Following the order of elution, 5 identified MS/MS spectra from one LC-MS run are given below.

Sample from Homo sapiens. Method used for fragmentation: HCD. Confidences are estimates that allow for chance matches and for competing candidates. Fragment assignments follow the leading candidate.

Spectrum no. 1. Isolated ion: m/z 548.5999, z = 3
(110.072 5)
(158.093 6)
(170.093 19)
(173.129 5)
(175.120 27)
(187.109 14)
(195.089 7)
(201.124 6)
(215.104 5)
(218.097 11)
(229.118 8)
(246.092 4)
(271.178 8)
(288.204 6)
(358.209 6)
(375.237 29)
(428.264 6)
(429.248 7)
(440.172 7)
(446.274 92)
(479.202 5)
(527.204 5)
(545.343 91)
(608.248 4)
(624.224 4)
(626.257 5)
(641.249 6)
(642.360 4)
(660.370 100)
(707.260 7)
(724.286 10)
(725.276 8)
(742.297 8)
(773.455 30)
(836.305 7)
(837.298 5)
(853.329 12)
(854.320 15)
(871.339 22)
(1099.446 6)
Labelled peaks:
mz,ion
175.120,y1 +R
288.204,y2 +L
375.237,y3 +S
446.274,y4 +A
545.343,y5 +V
660.370,y6 +D
773.455,y7 +I
246.092,b2 +NM
440.172,b4 +GH
527.204,b5 +S
641.249,b6 +N
742.297,b7 +T
871.339,b8 +E
1099.446,b10 +ID
158.093,y1-NH3
271.178,y2-NH3
358.209,y3-NH3
428.264,y4-H2O
429.248,y4-NH3
642.360,y6-H2O
624.224,b6-NH3
724.286,b7-H2O
725.276,b7-NH3
853.329,b8-H2O
854.320,b8-NH3
218.097,a2
173.129,internal SL-CO
187.109,internal DV-CO
195.089,internal GH
201.124,internal SL
215.104,internal DV
229.118,internal ID
110.072,imm. H
Call: NMGHSNTEIDVASLR
Reliability: near certain
Competing matches: n/a
Mass error: +2.8 ppm; Matched intensity: 92%; Residues whose order the peaks leave open: N1-M2, G3-H4

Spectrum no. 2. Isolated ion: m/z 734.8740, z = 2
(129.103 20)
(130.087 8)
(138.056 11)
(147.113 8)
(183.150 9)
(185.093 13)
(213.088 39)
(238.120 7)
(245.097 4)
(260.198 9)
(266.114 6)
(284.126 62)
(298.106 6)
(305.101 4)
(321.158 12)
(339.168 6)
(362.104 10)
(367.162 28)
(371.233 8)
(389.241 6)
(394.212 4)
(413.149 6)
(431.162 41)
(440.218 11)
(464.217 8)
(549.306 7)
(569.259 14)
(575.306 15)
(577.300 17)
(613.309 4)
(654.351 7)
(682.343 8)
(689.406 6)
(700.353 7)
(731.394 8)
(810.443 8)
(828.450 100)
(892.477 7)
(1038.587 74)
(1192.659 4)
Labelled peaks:
mz,ion
147.113,y1 +K
260.198,y2 +L
389.241,y3 +E
575.306,y5 +GE
731.394,y7 +GV
828.450,y8 +P
1038.587,y10 +PL
213.088,b2 +PD
284.126,b3 +A
431.162,b4 +M[Oxidation]
129.103,y1-H2O
130.087,y1-NH3
371.233,y3-H2O
810.443,y8-H2O
1192.659,y12-CH4SO
266.114,b3-H2O
367.162,b4-CH4SO
413.149,b4-H2O
464.217,b5-CH4SO
577.300,b6-CH4SO
185.093,a2
245.097,internal M[Oxidation]P
440.218,internal PGVGE
569.259,internal PGVGEE
Call: PDAM[Oxidation]PLPGVGEELK
Reliability: near certain
Competing matches: n/a
Mass error: +3.8 ppm; Matched intensity: 82%; Residues whose order the peaks leave open: P1-D2, P5-L6, G8-V9, G10-E11

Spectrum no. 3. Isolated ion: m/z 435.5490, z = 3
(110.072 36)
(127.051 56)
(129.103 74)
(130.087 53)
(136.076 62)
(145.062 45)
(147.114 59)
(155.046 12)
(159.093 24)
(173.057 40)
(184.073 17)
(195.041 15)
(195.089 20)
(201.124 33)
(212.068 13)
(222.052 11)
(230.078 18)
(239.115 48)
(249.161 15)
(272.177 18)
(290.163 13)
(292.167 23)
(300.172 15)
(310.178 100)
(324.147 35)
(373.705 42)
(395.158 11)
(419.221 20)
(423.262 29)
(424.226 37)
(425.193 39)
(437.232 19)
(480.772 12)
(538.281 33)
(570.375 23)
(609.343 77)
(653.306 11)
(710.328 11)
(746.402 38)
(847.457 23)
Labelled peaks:
mz,ion
147.114,y1 +K
310.178,y2 +Y
423.262,y3 +I
609.343,y4 +W
746.402,y5 +H
373.705,y5 2+
847.457,y6 +T
424.226,y6 2+
480.772,y7 2+ +L
538.281,y8 2+ +D
173.057,b2 +DG
230.078,b3 +G
129.103,y1-H2O
130.087,y1-NH3
292.167,y2-H2O
155.046,b2-H2O
212.068,b3-H2O
145.062,a2
239.115,internal TH
272.177,internal WI-CO
300.172,internal WI
324.147,internal HW
425.193,internal THW
437.232,internal HWI
110.072,imm. H
136.076,imm. Y
159.093,imm. W
Call: DGGDLTHWIYK
Reliability: near certain
Competing matches: n/a
Mass error: +4.2 ppm; Matched intensity: 80%; Residues whose order the peaks leave open: D1-G2

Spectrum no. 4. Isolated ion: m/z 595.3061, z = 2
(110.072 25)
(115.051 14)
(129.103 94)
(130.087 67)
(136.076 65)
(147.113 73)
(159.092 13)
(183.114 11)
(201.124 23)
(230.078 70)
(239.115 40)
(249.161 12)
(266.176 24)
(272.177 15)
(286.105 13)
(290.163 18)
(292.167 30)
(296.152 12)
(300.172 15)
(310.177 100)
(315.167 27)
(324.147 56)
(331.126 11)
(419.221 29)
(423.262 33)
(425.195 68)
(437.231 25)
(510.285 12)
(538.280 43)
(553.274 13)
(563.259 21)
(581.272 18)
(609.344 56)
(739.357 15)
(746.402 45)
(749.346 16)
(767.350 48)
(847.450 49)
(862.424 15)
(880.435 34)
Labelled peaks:
mz,ion
147.113,y1 +K
310.177,y2 +Y
423.262,y3 +I
609.344,y4 +W
746.402,y5 +H
847.450,y6 +T
538.280,y8 2+ +DL
115.051,b2 +GG
230.078,b3 +D
581.272,b6 +LTH
767.350,b7 +W
880.435,b8 +I
129.103,y1-H2O
130.087,y1-NH3
292.167,y2-H2O
563.259,b6-H2O
749.346,b7-H2O
862.424,b8-H2O
553.274,a6
739.357,a7
239.115,internal TH
272.177,internal WI-CO
296.152,internal HW-CO
300.172,internal WI
324.147,internal HW
425.195,internal THW
437.231,internal HWI
110.072,imm. H
136.076,imm. Y
159.092,imm. W
Call: GGDLTHWIYK
Reliability: near certain
Competing matches: n/a
Mass error: +4.1 ppm; Matched intensity: 87%; Residues whose order the peaks leave open: none

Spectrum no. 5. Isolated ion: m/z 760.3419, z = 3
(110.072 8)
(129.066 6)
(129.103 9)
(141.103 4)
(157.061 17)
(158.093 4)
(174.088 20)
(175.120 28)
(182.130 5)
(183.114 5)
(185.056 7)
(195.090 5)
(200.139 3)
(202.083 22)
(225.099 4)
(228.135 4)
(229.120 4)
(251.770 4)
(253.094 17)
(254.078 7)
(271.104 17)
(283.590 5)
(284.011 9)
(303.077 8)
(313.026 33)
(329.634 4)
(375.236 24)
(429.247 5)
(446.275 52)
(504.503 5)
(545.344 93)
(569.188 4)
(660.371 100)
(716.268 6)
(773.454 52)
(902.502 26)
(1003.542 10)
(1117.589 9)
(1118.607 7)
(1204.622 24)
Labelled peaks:
mz,ion
175.120,y1 +R
375.236,y3 +SL
446.275,y4 +A
545.344,y5 +V
660.371,y6 +D
773.454,y7 +I
902.502,y8 +E
1003.542,y9 +T
1117.589,y10 +N
1204.622,y11 +S
158.093,y1-NH3
429.247,y4-NH3
174.088,internal SN-CO
195.090,internal GH
202.083,internal SN
225.099,internal HS
229.120,internal ID
110.072,imm. H
Call: SC[Carbamidomethyl]IVC[Carbamidomethyl]NM[Oxidation]GHSNTEIDVASLR
Reliability: very likely
Competing matches: n/a
Mass error: -4.5 ppm; Matched intensity: 72%; Residues whose order the peaks leave open: S1-H9, S18-L19